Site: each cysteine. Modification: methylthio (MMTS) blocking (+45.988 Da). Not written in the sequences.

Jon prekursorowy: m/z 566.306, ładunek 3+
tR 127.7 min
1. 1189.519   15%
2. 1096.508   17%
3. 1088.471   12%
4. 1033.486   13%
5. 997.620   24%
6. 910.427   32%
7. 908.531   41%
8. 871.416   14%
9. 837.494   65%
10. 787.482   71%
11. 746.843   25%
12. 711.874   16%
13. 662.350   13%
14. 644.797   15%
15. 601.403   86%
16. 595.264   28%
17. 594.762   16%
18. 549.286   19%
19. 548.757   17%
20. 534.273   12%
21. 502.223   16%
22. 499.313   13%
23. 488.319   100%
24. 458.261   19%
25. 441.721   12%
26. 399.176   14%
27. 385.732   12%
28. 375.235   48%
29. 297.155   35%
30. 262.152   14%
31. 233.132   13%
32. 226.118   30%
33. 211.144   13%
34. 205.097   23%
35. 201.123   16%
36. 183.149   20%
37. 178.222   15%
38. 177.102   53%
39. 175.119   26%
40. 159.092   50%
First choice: KCPHSTPLWLLLSR
Posterior probability: 99%
PTMs: only the fixed ones
Elemental formula: C77H125N21O18S2
Share of listed intensity explained: 53%
Backbone bonds with an ion: 8 of 13
Protein match: Pre-mRNA-processing factor 6 (Prpf6, Q91YR7)
Location: 738-751
Measured neutral mass: 1695.896 Da
Marked peaks: immonium W at 159.09, y1 at 175.12, int(PL-28) at 183.15, int(LS) at 201.12, int(PL) at 211.14, y2 at 262.15, y3 at 375.24, y6-17^2 at 385.73, b7^2 at 399.18, y4 at 488.32, y8^2 at 499.31, b9^2 at 548.76, y5 at 601.40, y6 at 787.48, b8 at 910.43, y8 at 997.62, b9 at 1096.51

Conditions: Organism(s): Mus musculus. Sample conditions: strain: TSGFP trophoblast stem cell line; material: trophoblast stem cells; genotype: Tbl1x-3xFlag overexpression; treatment: PD0325901; dose: 3 µM; extract: anti-FLAG co-immunoprecipitation of nuclear extract, on-bead digest; method: Orbitrap Fusion Lumos. Proteolysis was carried out with trypsin. Dissociation method: HCD.